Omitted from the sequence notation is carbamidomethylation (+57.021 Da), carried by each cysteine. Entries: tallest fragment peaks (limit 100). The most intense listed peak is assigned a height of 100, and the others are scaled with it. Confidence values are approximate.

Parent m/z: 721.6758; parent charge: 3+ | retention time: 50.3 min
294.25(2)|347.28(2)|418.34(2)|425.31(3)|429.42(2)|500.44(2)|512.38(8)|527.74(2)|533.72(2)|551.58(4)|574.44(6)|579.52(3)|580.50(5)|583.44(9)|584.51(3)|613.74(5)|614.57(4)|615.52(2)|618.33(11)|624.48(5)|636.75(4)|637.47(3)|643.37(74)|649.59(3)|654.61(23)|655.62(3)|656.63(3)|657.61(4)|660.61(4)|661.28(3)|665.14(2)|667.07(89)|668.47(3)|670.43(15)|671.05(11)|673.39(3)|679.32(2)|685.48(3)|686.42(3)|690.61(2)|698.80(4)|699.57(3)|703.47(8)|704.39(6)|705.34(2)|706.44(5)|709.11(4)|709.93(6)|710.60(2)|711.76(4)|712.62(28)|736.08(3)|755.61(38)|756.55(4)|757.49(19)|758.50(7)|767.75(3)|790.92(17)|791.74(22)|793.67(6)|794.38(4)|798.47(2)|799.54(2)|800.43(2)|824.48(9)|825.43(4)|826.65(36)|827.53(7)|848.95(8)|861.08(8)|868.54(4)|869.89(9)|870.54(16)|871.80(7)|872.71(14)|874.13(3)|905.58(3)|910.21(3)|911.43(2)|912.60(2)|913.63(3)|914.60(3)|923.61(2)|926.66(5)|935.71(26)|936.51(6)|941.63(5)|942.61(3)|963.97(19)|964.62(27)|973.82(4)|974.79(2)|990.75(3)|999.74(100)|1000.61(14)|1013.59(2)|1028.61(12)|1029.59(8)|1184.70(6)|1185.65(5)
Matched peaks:
  999.74 b19(2+)
  667.07 b19(3+)
  643.37 b18(3+)
  755.61 b13(2+)
  826.65 b15(2+)
  935.71 b17(2+)
  654.61 y7
  963.97 b18(2+)
  790.92 b14(2+)
  670.43 b11(2+)
  824.48 y9
  583.44 y6
  512.38 y5
  825.43 y9+i
  425.31 y4
  584.51 y6+i
  655.62 y7+i
  294.25 y3
Best match: HIRPDVSTCCIGLAASMGAF (high, 99%)
Elemental formula: C91H147N27O28S3
Error: -0.7 ppm
Explained intensity: 51%
Bonds covered: 8 of 19
From protein: ATP-dependent Clp protease proteolytic subunit (CHLRE_12g486100v5, A8IL21)
Taxon: Chlamydomonas reinhardtii
Order not fixed by the main ion series: H1-I11, G12-L13

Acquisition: Species: Chlamydomonas reinhardtii. Digestion: trypsin. Dissociation method: CID. MS2 resolution: low (0.5 m/z tolerance).